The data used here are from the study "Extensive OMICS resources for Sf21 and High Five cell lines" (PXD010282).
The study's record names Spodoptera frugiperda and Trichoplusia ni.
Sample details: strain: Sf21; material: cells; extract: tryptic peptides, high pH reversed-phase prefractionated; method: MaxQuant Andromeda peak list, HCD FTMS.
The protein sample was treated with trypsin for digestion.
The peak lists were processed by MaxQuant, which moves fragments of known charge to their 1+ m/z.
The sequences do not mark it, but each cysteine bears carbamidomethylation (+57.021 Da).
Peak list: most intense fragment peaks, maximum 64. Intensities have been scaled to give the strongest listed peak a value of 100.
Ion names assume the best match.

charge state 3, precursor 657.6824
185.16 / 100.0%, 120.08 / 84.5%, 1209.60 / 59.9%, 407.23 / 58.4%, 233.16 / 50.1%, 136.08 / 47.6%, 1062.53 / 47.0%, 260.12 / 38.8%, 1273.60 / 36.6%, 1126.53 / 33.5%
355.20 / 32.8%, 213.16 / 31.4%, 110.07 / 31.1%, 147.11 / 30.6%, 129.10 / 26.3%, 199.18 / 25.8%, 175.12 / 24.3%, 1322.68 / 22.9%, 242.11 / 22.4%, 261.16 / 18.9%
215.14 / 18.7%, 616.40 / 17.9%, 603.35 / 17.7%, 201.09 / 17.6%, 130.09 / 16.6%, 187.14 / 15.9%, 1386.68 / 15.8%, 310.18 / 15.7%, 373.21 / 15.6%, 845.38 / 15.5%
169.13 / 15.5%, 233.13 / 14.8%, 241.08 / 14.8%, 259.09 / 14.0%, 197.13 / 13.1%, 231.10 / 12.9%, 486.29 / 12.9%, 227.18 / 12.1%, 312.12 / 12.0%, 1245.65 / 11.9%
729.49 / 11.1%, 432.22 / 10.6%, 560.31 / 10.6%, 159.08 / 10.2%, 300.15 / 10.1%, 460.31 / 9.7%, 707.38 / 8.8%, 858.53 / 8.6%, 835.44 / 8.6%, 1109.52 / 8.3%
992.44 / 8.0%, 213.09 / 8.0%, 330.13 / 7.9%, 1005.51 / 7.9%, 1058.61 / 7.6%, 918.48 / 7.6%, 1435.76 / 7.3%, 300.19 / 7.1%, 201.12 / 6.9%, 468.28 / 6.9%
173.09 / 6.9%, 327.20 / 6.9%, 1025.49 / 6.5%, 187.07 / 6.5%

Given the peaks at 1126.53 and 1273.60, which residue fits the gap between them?
For a gap of 147.07, the match is phenylalanine (F), with residue mass 147.07.

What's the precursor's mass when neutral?
The value is 1970.025 Da, the product of (m/z − 1.00728) and 3.

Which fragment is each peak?
mz,ion
175.12,y1 +R
432.22,y3 +QE
560.31,y4 +K
707.38,y5 +F
835.44,y6 +Q
1126.53,y9 +GSM(+15.99)
1273.60,y10 +F
1386.68,y11 +L
213.16,b2 +IV
300.19,b3 +S
918.48,y7-CH4SO
1005.51,y8-CH4SO
1062.53,y9-CH4SO
1209.60,y10-CH4SO
1322.68,y11-CH4SO
1435.76,y12-CH4SO
185.16,a2
242.11,int SAT-H2O
260.12,int SAT
373.21,int SATL
120.08,Imm-F

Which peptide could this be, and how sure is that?
IVSATLLFGSM(+15.99)QFKQER
Confidence: high

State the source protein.
LOW QUALITY PROTEIN: myosin heavy chain, non-muscle (LOC118264677, A0A9R0E7Q1, Spodoptera frugiperda), residues 354 to 370 (not unique: other genes encoding it, 1).